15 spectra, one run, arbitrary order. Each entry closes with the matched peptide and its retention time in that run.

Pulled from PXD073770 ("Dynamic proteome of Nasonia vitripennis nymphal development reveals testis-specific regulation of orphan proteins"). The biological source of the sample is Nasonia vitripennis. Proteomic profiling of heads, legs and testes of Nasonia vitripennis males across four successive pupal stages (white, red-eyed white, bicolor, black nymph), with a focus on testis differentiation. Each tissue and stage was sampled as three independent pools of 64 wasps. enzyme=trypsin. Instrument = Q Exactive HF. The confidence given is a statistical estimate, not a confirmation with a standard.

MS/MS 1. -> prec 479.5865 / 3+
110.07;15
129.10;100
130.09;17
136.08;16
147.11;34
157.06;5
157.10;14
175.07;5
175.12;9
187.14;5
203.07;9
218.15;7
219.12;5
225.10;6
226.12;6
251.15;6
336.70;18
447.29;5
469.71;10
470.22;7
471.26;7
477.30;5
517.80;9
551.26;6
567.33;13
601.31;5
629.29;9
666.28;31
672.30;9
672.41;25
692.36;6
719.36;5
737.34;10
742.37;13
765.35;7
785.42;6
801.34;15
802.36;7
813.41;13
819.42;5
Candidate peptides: {"HLNDADVPQATKK": 0.99}
Fragment annotation:
129.10	y1-H2O
147.11	y1
666.28	b6
672.41	y6
336.70	y6 2+
130.09	y1-NH3
110.07	imm(H)
765.35	b7
251.15	b2
551.26	b5
447.29	y4
tR = 15.0 min

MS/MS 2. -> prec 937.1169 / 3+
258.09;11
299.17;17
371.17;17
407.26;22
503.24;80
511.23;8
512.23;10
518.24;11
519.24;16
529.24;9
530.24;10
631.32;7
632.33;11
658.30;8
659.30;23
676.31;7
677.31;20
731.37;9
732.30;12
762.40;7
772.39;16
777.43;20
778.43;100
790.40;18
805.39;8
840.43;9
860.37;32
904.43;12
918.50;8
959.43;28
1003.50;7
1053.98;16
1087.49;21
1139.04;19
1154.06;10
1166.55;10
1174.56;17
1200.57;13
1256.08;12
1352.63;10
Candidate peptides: {"VAQYAGLHYYADKELQVQNDPAC(+57.02)R": 0.99}
Fragment annotation:
503.24	y4
860.37	y7
959.43	y8
1087.49	y9
1139.04	y19 2+
299.17	b3
1174.56	y20 2+
1053.98	y17 2+
1200.57	y10
732.30	y6
1256.08	y21 2+
1154.06	b20 2+
1166.55	b10
1352.63	b12
840.43	b8
805.39	b14 2+
1003.50	b9
tR = 51.7 min

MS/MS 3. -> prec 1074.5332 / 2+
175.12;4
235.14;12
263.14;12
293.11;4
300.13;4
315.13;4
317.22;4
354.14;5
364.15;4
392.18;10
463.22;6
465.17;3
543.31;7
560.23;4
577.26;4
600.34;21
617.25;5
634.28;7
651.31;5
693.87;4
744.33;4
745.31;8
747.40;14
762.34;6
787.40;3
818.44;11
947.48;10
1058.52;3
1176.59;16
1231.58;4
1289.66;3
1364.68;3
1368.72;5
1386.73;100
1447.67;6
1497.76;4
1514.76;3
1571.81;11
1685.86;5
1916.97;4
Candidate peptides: {"VYEANGQPLTQEAFGPEGLK": 0.99}
Fragment annotation:
1386.73	y13
600.34	y6
1176.59	y11
747.40	y7
263.14	b2
235.14	a2
818.44	y8
1571.81	y15
392.18	b3
947.48	y9
745.31	b7-NH3
634.28	b6
543.31	y5
762.34	b7
463.22	b4
1685.86	y16
1368.72	y13-H2O
617.25	b6-NH3
315.13	internal EAN
560.23	b5-NH3
364.15	internal YEA
1497.76	y14-NH3
577.26	b5
317.22	y3
693.87	y13 2+
300.13	internal NGQ
293.11	internal YE
744.33	b7-H2O
1289.66	y12
1058.52	y10-NH3
tR = 66.3 min

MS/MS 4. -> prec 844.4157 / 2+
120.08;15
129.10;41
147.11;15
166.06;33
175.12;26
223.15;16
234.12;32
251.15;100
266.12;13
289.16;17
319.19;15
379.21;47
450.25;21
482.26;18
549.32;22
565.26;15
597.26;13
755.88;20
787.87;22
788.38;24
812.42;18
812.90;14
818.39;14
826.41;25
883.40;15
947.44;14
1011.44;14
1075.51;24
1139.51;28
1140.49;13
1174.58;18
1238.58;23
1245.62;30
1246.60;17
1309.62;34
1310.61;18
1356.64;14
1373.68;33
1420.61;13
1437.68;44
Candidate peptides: {"IHQAVQEGM(+15.99)IFENR": 0.99}
Fragment annotation:
251.15	b2
379.21	b3
1437.68	y12
1309.62	y11
1373.68	y12-CH4SO
1245.62	y11-CH4SO
1139.51	y9
175.12	y1
788.38	y13 2+ 13C
1075.51	y9-CH4SO
1238.58	y10
549.32	b5
787.87	y13 2+
450.25	b4
755.88	y13-CH4SO 2+
812.42	precursor-CH4SO 2+
1174.58	y10-CH4SO
289.16	y2
223.15	a2
120.08	imm(F)
tR = 36.4 min

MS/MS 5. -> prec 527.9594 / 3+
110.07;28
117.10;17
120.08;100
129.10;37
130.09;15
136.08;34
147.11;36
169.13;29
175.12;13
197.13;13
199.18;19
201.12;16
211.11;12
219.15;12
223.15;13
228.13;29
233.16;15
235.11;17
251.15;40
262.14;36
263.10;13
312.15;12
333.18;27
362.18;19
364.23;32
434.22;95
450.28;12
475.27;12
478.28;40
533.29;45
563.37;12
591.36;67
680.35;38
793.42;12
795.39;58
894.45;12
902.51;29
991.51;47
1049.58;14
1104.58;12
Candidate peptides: {"VQIHLPVDFVTADK": 0.99}
Fragment annotation:
120.08	imm(F)
434.22	y4
591.36	b5
795.39	y7
991.51	y9
533.29	y5
478.28	b4
251.15	internal IH
680.35	y6
129.10	y1-H2O
147.11	y1
262.14	y2
364.23	internal IHL
902.51	b8
228.13	b2
169.13	internal PV-CO
110.07	imm(H)
333.18	y3
235.11	internal DF-CO
201.12	internal VT
130.09	y1-NH3
1049.58	b9
197.13	internal PV
263.10	internal DF
223.15	internal IH-CO
211.11	b2-NH3
1104.58	y10
312.15	internal PVD
450.28	a4
894.45	y8
tR = 71.8 min

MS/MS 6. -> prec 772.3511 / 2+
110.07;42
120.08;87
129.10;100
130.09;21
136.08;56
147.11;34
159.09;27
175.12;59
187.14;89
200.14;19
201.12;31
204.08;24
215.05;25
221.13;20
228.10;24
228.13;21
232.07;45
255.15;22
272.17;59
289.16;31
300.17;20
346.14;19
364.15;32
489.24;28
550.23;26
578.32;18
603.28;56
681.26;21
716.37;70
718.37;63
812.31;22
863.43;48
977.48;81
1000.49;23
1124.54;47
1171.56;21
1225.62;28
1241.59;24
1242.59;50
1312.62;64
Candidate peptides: {"AC(+57.02)STFNFLNAENR": 0.99}
Fragment annotation:
120.08	imm(F)
977.48	y8
716.37	y6
1312.62	y11
175.12	y1
603.28	y5
863.43	y7
1124.54	y9
232.07	b2
289.16	y2
489.24	y4
204.08	a2
681.26	b6
228.13	internal LN
200.14	internal LN-CO
tR = 63.8 min

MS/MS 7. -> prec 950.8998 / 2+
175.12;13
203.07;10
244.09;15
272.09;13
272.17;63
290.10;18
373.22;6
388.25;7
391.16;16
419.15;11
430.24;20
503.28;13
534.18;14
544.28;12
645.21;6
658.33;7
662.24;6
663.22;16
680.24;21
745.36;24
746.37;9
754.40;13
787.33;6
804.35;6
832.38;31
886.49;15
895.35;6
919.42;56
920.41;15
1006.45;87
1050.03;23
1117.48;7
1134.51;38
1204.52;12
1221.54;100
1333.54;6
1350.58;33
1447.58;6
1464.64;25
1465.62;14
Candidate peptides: {"SDSFNESQSSSSNNGTPR": 0.99}
Fragment annotation:
1221.54	y12
1006.45	y10
272.17	y2
919.42	y9
1134.51	y11
1350.58	y13
832.38	y8
1464.64	y14
745.36	y7
680.24	b6
430.24	y4
290.10	b3
391.16	internal FNE
663.22	b6-NH3
244.09	internal NE
534.18	b5-NH3
175.12	y1
272.09	b3-H2O
1204.52	y12-NH3
544.28	y5
419.15	b4-H2O
203.07	b2
1117.48	y11-NH3
658.33	y6
373.22	y3
895.35	b8
1447.58	y14-NH3
1333.54	y13-NH3
662.24	b6-H2O
tR = 20.3 min

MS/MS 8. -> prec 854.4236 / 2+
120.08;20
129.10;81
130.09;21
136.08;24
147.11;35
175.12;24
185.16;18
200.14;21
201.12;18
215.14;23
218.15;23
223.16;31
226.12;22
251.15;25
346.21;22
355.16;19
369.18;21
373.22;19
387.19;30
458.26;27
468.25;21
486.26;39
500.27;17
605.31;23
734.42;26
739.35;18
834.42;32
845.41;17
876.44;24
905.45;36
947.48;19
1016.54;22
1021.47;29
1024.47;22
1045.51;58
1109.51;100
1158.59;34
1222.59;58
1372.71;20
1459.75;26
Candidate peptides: {"VGDTLLGM(+15.99)ATQC(+57.02)VQAK": 0.99}
Fragment annotation:
1109.51	y10
129.10	a2
1222.59	y11
1045.51	y10-CH4SO
486.26	b5
905.45	y8
147.11	y1
1158.59	y11-CH4SO
834.42	y7
387.19	internal GDTL
458.26	a5
218.15	y2
605.31	y5
215.14	internal TL
346.21	y3
200.14	y2-H2O
130.09	y1-NH3
468.25	b5-H2O
355.16	b4-H2O
201.12	y2-NH3
tR = 56.8 min

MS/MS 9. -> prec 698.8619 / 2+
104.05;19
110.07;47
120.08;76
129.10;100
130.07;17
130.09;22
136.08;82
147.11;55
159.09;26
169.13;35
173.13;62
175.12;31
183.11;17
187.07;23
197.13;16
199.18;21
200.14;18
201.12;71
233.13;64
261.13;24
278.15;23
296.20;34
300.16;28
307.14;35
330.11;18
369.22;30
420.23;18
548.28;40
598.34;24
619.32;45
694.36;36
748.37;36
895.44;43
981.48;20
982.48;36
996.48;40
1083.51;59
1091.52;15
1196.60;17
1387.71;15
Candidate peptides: {"LSLSTFEAGALC(+57.02)K": 0.99}
Fragment annotation:
129.10	y1-H2O
120.08	imm(F)
201.12	b2
173.13	a2
1083.51	y10
147.11	y1
619.32	y6
895.44	y8
996.48	y9
548.28	y5
748.37	y7
307.14	y2
296.20	b3-H2O
130.09	y1-NH3
420.23	y3
183.11	b2-H2O
1196.60	y11
tR = 72.0 min

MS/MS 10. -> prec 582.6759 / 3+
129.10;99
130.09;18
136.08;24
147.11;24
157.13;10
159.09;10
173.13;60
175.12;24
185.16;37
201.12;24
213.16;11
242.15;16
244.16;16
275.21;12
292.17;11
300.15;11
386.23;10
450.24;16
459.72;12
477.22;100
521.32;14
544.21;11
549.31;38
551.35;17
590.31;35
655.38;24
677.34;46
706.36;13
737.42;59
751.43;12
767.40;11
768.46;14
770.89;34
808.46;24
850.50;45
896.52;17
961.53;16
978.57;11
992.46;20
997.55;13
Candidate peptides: {"VKEQGILQLGELYKK": 0.99}
Fragment annotation:
129.10	y1-H2O
737.42	y6
850.50	y7
136.08	imm(Y)
655.38	b6
147.11	y1
130.09	y1-NH3
896.52	b8
551.35	y4
961.53	y8-NH3
768.46	b7
275.21	y2
751.43	b7-NH3
978.57	y8
300.15	internal LGE
tR = 52.8 min

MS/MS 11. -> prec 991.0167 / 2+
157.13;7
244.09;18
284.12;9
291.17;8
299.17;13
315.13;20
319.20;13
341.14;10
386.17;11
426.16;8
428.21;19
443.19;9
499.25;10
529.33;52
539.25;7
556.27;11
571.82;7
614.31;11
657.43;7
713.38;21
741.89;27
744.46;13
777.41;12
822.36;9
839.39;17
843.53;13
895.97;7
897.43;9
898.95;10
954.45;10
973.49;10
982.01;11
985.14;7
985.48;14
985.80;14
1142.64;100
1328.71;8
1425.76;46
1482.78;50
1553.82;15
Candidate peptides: {"AINEAGPGEPSDVSKPITAK": 0.99}
Fragment annotation:
1142.64	y11
529.33	y5
1482.78	y15
1425.76	y14
741.89	y15 2+
713.38	y14 2+
315.13	internal NEA
428.21	b4
244.09	internal NE
839.39	b9
1553.82	y16
319.20	y3
744.46	y7
299.17	b3
843.53	y8
777.41	y16 2+
982.01	precursor-H2O 2+
614.31	internal PSDVSK
556.27	b6
341.14	internal GPGE
898.95	y18 2+
499.25	b5
822.36	b9-NH3
284.12	internal PGE
1328.71	y13
657.43	y6
539.25	b6-NH3
571.82	y11 2+
157.13	a2
tR = 33.8 min

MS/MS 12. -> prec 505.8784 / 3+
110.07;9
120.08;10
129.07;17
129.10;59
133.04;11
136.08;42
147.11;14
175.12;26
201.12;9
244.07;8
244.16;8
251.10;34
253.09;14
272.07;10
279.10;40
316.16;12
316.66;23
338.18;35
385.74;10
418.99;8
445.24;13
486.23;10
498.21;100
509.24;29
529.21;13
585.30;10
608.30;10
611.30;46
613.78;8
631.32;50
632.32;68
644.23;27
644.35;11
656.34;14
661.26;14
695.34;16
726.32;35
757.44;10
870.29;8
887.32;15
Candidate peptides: {"EC(+57.02)KEDQDLC(+57.02)YR": 0.99}
Fragment annotation:
498.21	y3
611.30	y4
136.08	imm(Y)
338.18	y2
726.32	y5
644.23	b5-H2O
175.12	y1
887.32	b7-H2O
529.21	b4-H2O
133.04	imm(C(cam))
272.07	b2-H2O
613.78	y9 2+
tR = 21.8 min

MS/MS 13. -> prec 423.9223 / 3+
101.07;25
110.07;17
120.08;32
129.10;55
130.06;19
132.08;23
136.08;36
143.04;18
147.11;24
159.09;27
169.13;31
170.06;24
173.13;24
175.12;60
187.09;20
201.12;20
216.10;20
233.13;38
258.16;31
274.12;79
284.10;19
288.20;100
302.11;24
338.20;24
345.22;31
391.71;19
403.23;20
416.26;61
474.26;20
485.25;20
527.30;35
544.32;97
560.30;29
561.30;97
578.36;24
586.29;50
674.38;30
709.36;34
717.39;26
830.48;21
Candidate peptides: {"VKTPAVLSADLR": 0.99}
Fragment annotation:
288.20	y2
561.30	y5
175.12	y1
674.38	y6
578.36	b6-H2O
474.26	y4
403.23	y3
tR = 43.3 min

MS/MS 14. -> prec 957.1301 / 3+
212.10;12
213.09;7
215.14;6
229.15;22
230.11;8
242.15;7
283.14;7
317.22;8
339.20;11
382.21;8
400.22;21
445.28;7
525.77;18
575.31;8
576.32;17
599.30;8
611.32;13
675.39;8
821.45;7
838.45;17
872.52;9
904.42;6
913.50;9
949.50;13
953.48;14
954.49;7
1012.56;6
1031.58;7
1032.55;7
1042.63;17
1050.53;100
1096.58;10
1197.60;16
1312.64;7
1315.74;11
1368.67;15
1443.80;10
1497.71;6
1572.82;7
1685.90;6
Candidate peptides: {"GDKVPNPIQFFEEGNFPDYVMQGIK": 0.99}
Fragment annotation:
1050.53	y9
400.22	b4
525.77	y9 2+
838.45	y7
576.32	y5
1197.60	y10
1368.67	y12
953.48	y8
949.50	b9
611.32	b6
212.10	internal PN
339.20	internal PIQ
1096.58	b10
382.21	b4-H2O
599.30	y10 2+
317.22	y3
675.39	y6
821.45	b8
283.14	b3-H2O
445.28	y4
213.09	internal PD
242.15	internal IQ
1497.71	y13
tR = 86.4 min

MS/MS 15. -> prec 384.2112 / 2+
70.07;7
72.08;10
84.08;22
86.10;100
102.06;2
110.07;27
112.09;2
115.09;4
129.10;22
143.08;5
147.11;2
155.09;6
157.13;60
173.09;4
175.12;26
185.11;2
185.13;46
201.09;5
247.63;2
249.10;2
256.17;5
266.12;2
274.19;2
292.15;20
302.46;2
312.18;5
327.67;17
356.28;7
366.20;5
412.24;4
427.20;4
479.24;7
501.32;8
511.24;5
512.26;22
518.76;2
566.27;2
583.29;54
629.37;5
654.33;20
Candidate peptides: {"LAAEAHR": 0.95}
Fragment annotation:
86.10	imm(L/I)
157.13	a2
583.29	y5
185.13	b2
110.07	imm(H)
175.12	y1
512.26	y4
654.33	y6
292.15	y5 2+
327.67	y6 2+
256.17	b3
312.18	y2
143.08	internal AA
201.09	internal AE
173.09	internal AE-CO
115.09	internal AA-CO
247.63	y4-H2O 2+
112.09	imm(R-NH3)
566.27	y5-NH3
102.06	imm(E)
tR = 7.2 min